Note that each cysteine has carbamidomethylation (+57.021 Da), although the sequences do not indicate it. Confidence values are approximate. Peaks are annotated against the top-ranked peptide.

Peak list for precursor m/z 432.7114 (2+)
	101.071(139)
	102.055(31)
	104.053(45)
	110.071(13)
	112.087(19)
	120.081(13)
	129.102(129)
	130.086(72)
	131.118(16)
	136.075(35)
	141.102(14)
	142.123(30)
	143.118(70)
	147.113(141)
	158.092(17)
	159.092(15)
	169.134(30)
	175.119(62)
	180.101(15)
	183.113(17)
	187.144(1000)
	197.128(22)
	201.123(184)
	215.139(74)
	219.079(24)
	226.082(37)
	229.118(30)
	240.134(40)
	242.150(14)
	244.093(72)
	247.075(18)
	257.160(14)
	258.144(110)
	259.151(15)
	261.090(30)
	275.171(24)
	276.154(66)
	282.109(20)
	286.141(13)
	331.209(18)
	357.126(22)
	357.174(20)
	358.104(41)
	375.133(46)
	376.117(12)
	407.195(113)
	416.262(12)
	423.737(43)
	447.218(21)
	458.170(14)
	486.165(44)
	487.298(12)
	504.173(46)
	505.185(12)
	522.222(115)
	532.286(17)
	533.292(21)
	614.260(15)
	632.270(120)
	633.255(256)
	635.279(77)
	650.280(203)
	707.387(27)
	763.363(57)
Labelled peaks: 101.071 (imm Q), 102.055 (imm E), 104.053 (imm M), 129.102 (y1-H2O), 130.086 (y1-NH3), 147.113 (y1), 187.144 (a2), 197.128 (b2-H2O), 215.139 (b2), 219.079 (int(DM-CO)), 242.150 (int(LQ)), 244.093 (int(QD)), 247.075 (int(DM)), 258.144 (y2-H2O), 261.090 (int(ME)), 276.154 (y2), 357.174 (int(LQD)), 358.104 (int(DME-H2O)), 375.133 (int(QDM)), 376.117 (int(DME)), 407.195 (y3), 504.173 (int(QDME)), 522.222 (y4), 632.270 (y5-H2O), 633.255 (y5-NH3), 650.280 (y5), 763.363 (y6)
Candidates, best first:
  TLQDMEK [99%]
PTMs: none
Intensity explained: 73%
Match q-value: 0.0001
Protein: Transport and Golgi organization protein 1 homolog (MIA3, Q5JRA6)
Precursor neutral mass: 863.408 Da
Order not fixed by the main ion series: none

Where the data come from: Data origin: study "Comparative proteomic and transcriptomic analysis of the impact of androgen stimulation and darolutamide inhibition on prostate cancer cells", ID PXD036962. The sample was sourced from Homo sapiens. Sample conditions: strain: VCaP; material: prostate cancer cell line. Protein digestion was performed with trypsin. Spectra were acquired by HCD fragmentation; the instrument was Q Exactive Plus.